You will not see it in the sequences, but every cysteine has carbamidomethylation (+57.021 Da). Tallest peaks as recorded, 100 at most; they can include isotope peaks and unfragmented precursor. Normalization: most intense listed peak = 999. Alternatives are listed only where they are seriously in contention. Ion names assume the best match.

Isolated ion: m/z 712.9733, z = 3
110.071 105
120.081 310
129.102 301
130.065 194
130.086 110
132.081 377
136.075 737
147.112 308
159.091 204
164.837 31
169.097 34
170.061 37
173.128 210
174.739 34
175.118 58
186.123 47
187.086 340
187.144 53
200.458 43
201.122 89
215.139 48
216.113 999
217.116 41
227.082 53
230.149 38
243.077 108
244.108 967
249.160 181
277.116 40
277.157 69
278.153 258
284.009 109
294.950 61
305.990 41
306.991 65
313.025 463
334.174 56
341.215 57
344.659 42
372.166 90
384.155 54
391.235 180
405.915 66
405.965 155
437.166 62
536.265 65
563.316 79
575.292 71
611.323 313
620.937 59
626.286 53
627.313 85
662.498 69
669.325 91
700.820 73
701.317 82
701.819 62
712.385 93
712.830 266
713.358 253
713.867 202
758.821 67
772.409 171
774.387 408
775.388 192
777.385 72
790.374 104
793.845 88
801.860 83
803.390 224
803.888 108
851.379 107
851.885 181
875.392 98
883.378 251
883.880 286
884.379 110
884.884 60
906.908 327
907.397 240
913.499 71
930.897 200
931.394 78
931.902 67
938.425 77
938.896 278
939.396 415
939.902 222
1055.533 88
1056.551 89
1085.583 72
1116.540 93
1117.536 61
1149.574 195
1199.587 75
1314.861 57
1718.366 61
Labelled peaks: {"147.11": "y1 +K", "278.15": "y2 +M", "391.24": "y3 +L", "611.32": "y5 +GY", "774.39": "y6 +Y", "1116.54": "y9 +ENV", "700.82": "y11(2+) +HM[Oxidation]", "801.86": "y13(2+) +SD", "883.38": "y14(2+) +Y", "244.11": "b2 +GW", "372.17": "b3 +Q", "129.10": "y1-18", "130.09": "y1-17", "851.38": "y14-64(2+)", "938.90": "y15-17(2+)", "216.11": "a2", "334.17": "GYL internal", "384.16": "YGY internal", "110.07": "immonium H", "136.08": "immonium Y", "159.09": "immonium W", "217.12": "a2 13C", "701.32": "y11(2+) 13C", "701.82": "y11(2+) 13C2", "775.39": "y6 13C", "851.89": "y14-64(2+) 13C", "883.88": "y14(2+) 13C", "884.38": "y14(2+) 13C2", "884.88": "y14(2+) 13C3", "939.40": "y15-17(2+) 13C", "939.90": "y15-17(2+) 13C2", "1117.54": "y9 13C"}
Peptide call: GWQYSDHM[Oxidation]ENVYGYLMK (firm, 98%)
Molecular formula: C96H133N23O29S2
Intensity explained: 51%
Bond coverage: 10 of 16
From protein: Oxysterol-binding protein-related protein 11 (OSBPL11, Q9BXB4)
Protein positions: 51-67
Stretches of unproven order: G1-W2, S5-D6, H7-M8, E9-V11, G13-Y14

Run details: The sample was taken from Homo sapiens. The protease used was trypsin. Ion dissociation was performed by HCD.